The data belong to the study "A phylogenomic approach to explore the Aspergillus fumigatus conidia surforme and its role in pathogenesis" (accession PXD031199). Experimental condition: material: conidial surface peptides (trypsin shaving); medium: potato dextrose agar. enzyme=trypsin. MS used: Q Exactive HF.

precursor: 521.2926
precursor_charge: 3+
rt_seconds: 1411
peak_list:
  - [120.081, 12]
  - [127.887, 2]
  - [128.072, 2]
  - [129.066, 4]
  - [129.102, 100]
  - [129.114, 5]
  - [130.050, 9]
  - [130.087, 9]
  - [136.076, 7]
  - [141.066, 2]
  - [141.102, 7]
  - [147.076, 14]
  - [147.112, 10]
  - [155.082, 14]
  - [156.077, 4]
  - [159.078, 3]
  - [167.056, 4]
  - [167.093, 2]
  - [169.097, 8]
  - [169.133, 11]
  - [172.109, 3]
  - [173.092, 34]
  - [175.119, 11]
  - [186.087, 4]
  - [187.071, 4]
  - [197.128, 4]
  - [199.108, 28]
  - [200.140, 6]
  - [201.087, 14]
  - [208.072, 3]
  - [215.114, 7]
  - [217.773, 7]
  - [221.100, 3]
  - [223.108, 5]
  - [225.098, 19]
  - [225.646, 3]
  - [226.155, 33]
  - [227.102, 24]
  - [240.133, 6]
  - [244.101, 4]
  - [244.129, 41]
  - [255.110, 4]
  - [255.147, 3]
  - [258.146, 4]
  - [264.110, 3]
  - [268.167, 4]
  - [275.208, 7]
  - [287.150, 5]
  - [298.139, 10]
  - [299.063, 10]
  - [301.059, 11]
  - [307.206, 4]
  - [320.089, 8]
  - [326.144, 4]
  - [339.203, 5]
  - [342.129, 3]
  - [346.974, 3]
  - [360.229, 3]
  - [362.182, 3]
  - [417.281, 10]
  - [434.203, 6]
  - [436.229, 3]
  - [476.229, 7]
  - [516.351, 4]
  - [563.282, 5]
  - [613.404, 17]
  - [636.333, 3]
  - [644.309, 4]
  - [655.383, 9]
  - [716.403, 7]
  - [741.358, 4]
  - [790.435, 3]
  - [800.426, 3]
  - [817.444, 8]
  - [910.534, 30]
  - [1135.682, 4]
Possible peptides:
1) AEPEPKPAEPVAAKK [0.99]
Modifications: none
Calculated mass: 1560.8512 Da
Matched intensity: 37%
Backbone bonds with an ion: 9 of 14
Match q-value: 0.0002
Measured neutral mass: 1560.856 Da
Residues the ladder does not order: A1-E2, P5-K6, P7-E9
Matched peaks: y_1-18 = 129.102, a_2 = 173.092, y_9 = 910.534, y_6 = 613.404, b_2 = 201.087, b_3 = 298.139, y_4 = 417.281, y_1 = 147.112, y_1-17 = 130.087, y_2 = 275.208, internal PVAA = 339.203, y_6(2+) = 307.206, y_11 = 1135.682, y_5 = 516.351, internal PVA = 268.167